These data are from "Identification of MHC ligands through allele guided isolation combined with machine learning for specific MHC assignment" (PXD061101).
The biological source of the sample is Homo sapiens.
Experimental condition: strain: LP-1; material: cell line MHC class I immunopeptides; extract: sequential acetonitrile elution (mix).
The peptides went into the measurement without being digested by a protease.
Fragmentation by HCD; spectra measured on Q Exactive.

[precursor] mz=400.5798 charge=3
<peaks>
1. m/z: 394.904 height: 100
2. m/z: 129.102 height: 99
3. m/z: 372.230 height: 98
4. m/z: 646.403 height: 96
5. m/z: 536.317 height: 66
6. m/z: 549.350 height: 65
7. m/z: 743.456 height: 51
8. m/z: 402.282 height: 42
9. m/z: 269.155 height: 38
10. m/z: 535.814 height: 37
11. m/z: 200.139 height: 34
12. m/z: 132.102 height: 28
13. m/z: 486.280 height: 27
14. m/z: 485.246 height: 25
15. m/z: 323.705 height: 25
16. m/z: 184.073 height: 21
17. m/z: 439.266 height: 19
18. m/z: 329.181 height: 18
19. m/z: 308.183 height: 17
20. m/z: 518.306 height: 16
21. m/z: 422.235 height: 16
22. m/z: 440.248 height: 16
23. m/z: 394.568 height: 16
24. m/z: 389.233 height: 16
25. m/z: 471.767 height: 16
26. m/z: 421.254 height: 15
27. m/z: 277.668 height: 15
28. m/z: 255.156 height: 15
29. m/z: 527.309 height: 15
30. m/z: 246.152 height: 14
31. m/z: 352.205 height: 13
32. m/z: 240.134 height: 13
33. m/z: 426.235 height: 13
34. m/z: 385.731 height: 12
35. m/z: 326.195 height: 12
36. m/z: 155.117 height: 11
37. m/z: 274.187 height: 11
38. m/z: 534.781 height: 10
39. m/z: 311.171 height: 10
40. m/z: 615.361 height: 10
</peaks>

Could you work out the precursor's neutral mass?
From (m/z − 1.00728) × 3 we get 1198.718 Da.

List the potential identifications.
KAKEPPFVRK
Reliability: 98%

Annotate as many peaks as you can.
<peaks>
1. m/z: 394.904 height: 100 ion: prec-NH3³⁺
2. m/z: 129.102 height: 99 ion: y1-H2O
3. m/z: 372.230 height: 98 ion: y6²⁺
4. m/z: 646.403 height: 96 ion: y5
5. m/z: 536.317 height: 66 ion: y9²⁺
6. m/z: 549.350 height: 65 ion: y4
7. m/z: 743.456 height: 51 ion: y6
8. m/z: 402.282 height: 42 ion: y3
9. m/z: 269.155 height: 38 ion: b5-NH3²⁺
10. m/z: 535.814 height: 37 ion: n/a
11. m/z: 200.139 height: 34 ion: b2
12. m/z: 132.102 height: 28 ion: n/a
13. m/z: 486.280 height: 27 ion: n/a
14. m/z: 485.246 height: 25 ion: n/a
15. m/z: 323.705 height: 25 ion: y5²⁺
16. m/z: 184.073 height: 21 ion: n/a
17. m/z: 439.266 height: 19 ion: b4-H2O
18. m/z: 329.181 height: 18 ion: internal AKE
19. m/z: 308.183 height: 17 ion: n/a
20. m/z: 518.306 height: 16 ion: b9-H2O²⁺
21. m/z: 422.235 height: 16 ion: n/a
22. m/z: 440.248 height: 16 ion: b4-NH3
23. m/z: 394.568 height: 16 ion: n/a
24. m/z: 389.233 height: 16 ion: n/a
25. m/z: 471.767 height: 16 ion: n/a
26. m/z: 421.254 height: 15 ion: n/a
27. m/z: 277.668 height: 15 ion: b5²⁺
28. m/z: 255.156 height: 15 ion: n/a
29. m/z: 527.309 height: 15 ion: b9²⁺
30. m/z: 246.152 height: 14 ion: n/a
31. m/z: 352.205 height: 13 ion: n/a
32. m/z: 240.134 height: 13 ion: n/a
33. m/z: 426.235 height: 13 ion: internal AKEP
34. m/z: 385.731 height: 12 ion: n/a
35. m/z: 326.195 height: 12 ion: b6²⁺
36. m/z: 155.117 height: 11 ion: n/a
37. m/z: 274.187 height: 11 ion: n/a
38. m/z: 534.781 height: 10 ion: n/a
39. m/z: 311.171 height: 10 ion: internal AKE-H2O
40. m/z: 615.361 height: 10 ion: n/a
</peaks>

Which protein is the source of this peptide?
Zinc finger CCCH domain-containing protein 4 (ZC3H4, Q9UPT8), residues 1184 to 1193.

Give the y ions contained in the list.
y3, y4, y5, y6 and y9.

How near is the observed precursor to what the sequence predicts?
The calculated m/z comes out at 400.5802, for an error of -0.9 ppm.